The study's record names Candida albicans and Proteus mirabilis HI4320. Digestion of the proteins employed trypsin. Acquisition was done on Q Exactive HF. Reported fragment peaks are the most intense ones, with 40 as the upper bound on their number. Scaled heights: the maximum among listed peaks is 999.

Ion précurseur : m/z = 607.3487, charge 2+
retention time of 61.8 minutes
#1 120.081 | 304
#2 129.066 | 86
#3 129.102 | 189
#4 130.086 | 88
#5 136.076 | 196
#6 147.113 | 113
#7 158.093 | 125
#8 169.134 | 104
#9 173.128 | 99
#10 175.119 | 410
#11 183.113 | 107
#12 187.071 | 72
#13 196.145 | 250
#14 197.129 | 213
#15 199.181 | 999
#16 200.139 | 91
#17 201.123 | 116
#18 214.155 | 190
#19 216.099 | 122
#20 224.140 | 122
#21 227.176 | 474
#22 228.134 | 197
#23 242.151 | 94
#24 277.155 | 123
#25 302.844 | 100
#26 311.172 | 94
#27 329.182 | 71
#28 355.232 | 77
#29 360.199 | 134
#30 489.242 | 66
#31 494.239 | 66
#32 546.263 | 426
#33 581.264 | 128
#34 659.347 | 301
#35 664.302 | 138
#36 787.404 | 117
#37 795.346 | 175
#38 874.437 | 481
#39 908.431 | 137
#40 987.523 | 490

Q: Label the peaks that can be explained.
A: 175.119 [y1 +R], 360.199 [y3 +QG], 489.242 [y4 +E], 546.263 [y5 +G], 659.347 [y6 +L], 787.404 [y7 +Q], 874.437 [y8 +S], 987.523 [y9 +L], 227.176 [b2 +LI], 158.093 [y1-NH3], 199.181 [a2], 173.128 [int(LS-CO)], 183.113 [int(LS-H2O)], 187.071 [int(GE)], 201.123 [int(LS)], 214.155 [int(QL-CO)], 216.099 [int(SQ)], 242.151 [int(QL)], 311.172 [int(LSQ-H2O)], 329.182 [int(LSQ)]

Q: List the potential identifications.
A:
- LILSQLGEQGR	near certain, 99%

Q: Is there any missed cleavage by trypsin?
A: Missed sites: 0.